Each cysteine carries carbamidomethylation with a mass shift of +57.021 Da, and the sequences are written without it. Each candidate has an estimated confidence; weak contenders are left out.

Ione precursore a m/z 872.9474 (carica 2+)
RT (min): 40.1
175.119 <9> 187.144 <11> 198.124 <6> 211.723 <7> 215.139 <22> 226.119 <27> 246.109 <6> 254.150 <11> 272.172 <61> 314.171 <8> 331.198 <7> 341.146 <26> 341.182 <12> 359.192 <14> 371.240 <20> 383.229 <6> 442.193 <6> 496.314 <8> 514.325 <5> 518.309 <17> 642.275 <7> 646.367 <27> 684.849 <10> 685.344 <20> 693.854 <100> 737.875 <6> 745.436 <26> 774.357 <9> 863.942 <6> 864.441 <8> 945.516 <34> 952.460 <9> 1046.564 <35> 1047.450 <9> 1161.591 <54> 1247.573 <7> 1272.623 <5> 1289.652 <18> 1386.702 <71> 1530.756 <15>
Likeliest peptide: LTGSPQDTAEVQFVPR (confidence 0.99)
Mods: none
Precursor error: +0.6 ppm
Intensity explained: 90%
Bond coverage: 12 of 15
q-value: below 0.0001
From protein: Pilus assembly protein PilY (pilY1, Q0KEK2)
Position in protein: 647-662
Organism: Cupriavidus necator
Labelled peaks:
  693.854 y12++
  1386.702 y12
  272.172 y2
  1161.591 y10
  1046.564 y9
  945.516 y8
  226.119 int PQ
  646.367 y5
  745.436 y6
  341.146 int PQD
  215.139 b2
  371.240 y3
  685.344 y12-NH3++
  1289.652 y11
  518.309 y4
  1530.756 y14
  359.192 b4
  341.182 b4-H2O
  187.144 a2
  254.150 b3-H2O
  684.849 y12-H2O++
  175.119 y1
  864.441 precursor-NH3++
  642.275 int PQDTAE
  331.198 a4
  863.942 precursor-H2O++
  198.124 int PQ-CO
  246.109 int TGS
  442.193 int PQDT
  1272.623 y11-NH3

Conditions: The biological source of the sample is Cupriavidus necator H16. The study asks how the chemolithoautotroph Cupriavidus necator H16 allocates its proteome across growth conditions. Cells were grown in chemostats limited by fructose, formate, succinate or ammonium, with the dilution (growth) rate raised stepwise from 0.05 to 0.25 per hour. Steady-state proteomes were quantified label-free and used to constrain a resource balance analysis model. Recorded for this sample: strain: H16 (DSM 428); genome: GCA_000009285.2; material: whole cells; setting: chemostat steady state; medium: minimal medium, ammonium limitation (fructose carbon source); dilution rate: 0.20 per hour. The sample was digested using trypsin. The instrument in this experiment was Q Exactive HF; ions were fragmented by HCD.